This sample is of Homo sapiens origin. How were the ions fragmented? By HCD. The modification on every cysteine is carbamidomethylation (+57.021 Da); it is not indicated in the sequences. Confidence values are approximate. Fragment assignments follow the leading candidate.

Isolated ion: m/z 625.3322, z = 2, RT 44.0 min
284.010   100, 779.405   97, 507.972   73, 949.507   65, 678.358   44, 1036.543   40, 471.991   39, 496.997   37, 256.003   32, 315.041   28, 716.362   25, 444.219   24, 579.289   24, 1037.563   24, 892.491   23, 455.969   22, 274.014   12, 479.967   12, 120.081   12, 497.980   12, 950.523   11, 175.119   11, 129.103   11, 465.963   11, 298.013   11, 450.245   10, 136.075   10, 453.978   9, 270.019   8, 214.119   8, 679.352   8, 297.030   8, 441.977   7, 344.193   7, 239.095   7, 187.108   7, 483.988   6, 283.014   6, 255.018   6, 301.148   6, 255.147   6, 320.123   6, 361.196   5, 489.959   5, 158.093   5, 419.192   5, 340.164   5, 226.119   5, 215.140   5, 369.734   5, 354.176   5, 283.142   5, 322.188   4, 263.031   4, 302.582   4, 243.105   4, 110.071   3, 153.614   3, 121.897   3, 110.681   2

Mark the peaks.
- y1 +R, 175.12
- y2 +F, 322.19
- y3 +Q, 450.25
- y4 +E, 579.29
- y5 +V, 678.36
- y6 +T, 779.41
- y7 +L, 892.49
- y8 +G, 949.51
- y9 +S, 1036.54
- b3 +GGV, 214.12
- b4 +S, 301.15
- y1-NH3, 158.09
- b4-H2O, 283.14
- b5-H2O, 340.16
- imm F, 120.08

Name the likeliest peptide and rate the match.
1. GGVSGLTVEQFR, 99%